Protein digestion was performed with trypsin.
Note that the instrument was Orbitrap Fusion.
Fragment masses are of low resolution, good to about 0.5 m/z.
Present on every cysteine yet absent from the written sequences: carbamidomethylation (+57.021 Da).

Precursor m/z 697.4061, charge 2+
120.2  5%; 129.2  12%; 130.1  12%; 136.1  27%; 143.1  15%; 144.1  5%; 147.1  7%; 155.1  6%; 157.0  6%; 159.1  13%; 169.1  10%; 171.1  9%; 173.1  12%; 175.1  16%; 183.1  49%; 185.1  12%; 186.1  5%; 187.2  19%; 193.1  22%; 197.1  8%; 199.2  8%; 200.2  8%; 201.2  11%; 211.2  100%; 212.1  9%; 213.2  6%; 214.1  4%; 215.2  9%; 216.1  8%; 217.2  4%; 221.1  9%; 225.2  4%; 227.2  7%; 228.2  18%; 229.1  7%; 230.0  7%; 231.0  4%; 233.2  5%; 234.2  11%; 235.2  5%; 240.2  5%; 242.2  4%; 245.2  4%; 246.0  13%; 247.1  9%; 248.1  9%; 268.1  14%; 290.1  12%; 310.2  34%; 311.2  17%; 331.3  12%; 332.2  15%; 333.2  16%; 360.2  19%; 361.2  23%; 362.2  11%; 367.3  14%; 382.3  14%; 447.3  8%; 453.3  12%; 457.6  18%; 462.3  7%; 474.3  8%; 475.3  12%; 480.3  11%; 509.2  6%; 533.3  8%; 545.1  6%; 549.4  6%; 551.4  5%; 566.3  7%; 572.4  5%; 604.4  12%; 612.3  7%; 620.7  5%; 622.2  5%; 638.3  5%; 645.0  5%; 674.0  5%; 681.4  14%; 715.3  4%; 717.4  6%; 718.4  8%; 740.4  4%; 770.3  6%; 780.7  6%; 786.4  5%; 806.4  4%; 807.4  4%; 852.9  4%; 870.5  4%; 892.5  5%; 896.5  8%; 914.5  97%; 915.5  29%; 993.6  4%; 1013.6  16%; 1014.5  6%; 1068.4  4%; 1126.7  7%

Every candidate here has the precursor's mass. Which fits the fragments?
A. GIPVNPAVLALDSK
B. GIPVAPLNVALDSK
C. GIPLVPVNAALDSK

Answer: C, GIPLVPVNAALDSK. Count of matched b and y ions: 10 for A, 9 for B and 14 for C.

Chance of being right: 0.99
Assigned peaks: 914.5 y9 | 1013.6 y10 | 143.1 a2 | 268.1 b3 | 604.4 y6 | 130.1 y1-NH3 | 129.2 y1-H2O | 234.2 y2 | 480.3 b5 | 171.1 b2 | 533.3 y5 | 718.4 y7 | 896.5 y9-H2O | 1126.7 y11 | 147.1 y1 | 1014.5 y10 M+1 | 549.4 a6 | 240.2 a3